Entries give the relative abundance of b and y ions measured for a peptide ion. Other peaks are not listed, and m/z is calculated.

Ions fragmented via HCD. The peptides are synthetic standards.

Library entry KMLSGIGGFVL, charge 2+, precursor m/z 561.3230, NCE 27
132.102 250 y1
231.170 180 y2
372.707 20 b8²⁺
373.227 40 b3
446.241 60 b9²⁺
460.259 10 b4
492.282 10 y5
495.776 20 b10²⁺
630.364 100 b6
662.387 10 y7
687.386 20 b7
744.407 180 b8
749.419 20 y8
891.476 999 b9
990.544 480 b10

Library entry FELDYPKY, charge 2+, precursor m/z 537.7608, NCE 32
182.081 320 y1
277.118 979 b2
310.176 260 y2
390.202 40 b3
399.705 20 y6²⁺
407.229 999 y3
505.229 50 b4
570.292 320 y4
668.293 30 b5
685.319 290 y5
798.403 639 y6
927.446 210 y7

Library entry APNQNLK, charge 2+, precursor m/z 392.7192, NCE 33
147.113 999 y1
169.097 130 b2
260.197 70 y2
357.201 649 y6²⁺
374.240 150 y3
502.298 140 y4
616.341 669 y5
713.394 130 y6

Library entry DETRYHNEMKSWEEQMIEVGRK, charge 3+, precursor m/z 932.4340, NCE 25
652.788 999 b10²⁺
746.367 500 y12²⁺
918.386 500 b14²⁺

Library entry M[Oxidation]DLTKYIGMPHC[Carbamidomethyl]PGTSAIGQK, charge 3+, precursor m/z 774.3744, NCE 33
147.113 272 y1
263.070 291 b2
332.193 218 y3
376.154 254 b3
445.277 109 y4
477.201 54 b4
603.346 54 y6
626.809 254 y12²⁺
652.312 164 b11²⁺
704.394 36 y7
720.840 127 y14²⁺
732.328 73 b12²⁺
761.415 127 y8
768.360 127 b6
777.382 127 y15²⁺
858.468 999 y9
858.913 127 y16²⁺
881.444 54 b7
922.961 127 y17²⁺
938.465 73 b8
938.923 54 b17²⁺
973.485 109 y18²⁺
1018.499 272 y10
1069.506 236 b9
1155.557 54 y11
1252.610 145 y12

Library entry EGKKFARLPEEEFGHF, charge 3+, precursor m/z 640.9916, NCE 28
166.086 154 y1
303.145 307 y2
360.167 154 y3
443.261 77 b4
507.235 77 y4
643.349 154 b11²⁺
666.323 307 y11²⁺
707.870 230 b12²⁺
739.857 845 y12²⁺
781.404 154 b13²⁺
803.904 692 y13²⁺
809.915 999 b14²⁺
878.444 154 b15²⁺
991.416 77 y8

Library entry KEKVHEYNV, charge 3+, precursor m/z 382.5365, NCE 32
118.086 999 y1
258.145 229 b2
311.687 250 b5²⁺
376.208 604 b6²⁺
386.240 83 b3
457.740 645 b7²⁺
485.308 125 b4
514.762 416 b8²⁺
622.367 333 b5
751.410 250 b6
914.473 83 b7

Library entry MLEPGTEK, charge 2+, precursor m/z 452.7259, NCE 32
147.113 50 y1
245.132 290 b2
266.142 40 y5²⁺
276.155 70 y2
374.174 50 b3
377.203 60 y3
434.225 120 y4
531.277 999 y5
660.320 230 y6
773.404 160 y7

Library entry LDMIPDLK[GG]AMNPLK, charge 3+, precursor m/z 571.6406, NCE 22
147.113 20 y1
229.118 200 b2
357.250 30 y3
360.159 160 b3
458.258 50 y7²⁺
471.293 20 y4
473.243 90 b4
514.800 60 y8²⁺
520.776 20 b8²⁺
572.313 170 y9²⁺
602.333 30 y5
620.840 999 y10²⁺
673.370 120 y6
677.382 180 y11²⁺
685.323 20 b6
742.902 410 y12²⁺
798.407 20 b7
800.415 240 y13²⁺
915.508 20 y7
1240.672 50 y10

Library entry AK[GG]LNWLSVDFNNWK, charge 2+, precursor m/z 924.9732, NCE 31
147.113 70 y1
314.182 380 b2
333.192 130 y2
427.266 350 b3
447.235 130 y3
541.309 140 b4
561.278 180 y4
708.346 290 y5
727.389 190 b5
823.373 400 y6
840.473 210 b6
889.455 40 y13²⁺
922.442 240 y7
927.505 40 b7
1009.474 999 y8
1026.573 40 b8
1122.558 729 y9
1308.637 370 y10
1422.680 420 y11
1535.764 330 y12

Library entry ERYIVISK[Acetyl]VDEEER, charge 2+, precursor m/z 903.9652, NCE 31
175.119 360 y1
286.151 180 b2
304.162 490 y2
433.204 70 y3
562.247 639 y4
661.367 90 b5
774.451 60 b6
839.444 999 y13²⁺
1033.480 310 y8
1130.657 70 b9
1146.564 300 y9
1245.684 839 b10
1358.716 60 y11
1503.769 260 b12
1521.780 250 y12
1632.812 100 b13

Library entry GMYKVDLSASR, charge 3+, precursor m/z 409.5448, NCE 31
175.119 260 y1
189.069 110 b2
210.614 40 y4²⁺
262.151 280 y2
333.188 539 y3
352.133 30 b3
420.220 999 y4
438.251 190 y8²⁺
480.228 20 b4
519.783 70 y9²⁺
533.304 460 y5
579.296 70 b5
648.331 609 y6
694.323 270 b6
747.400 919 y7
807.407 50 b7
875.495 60 y8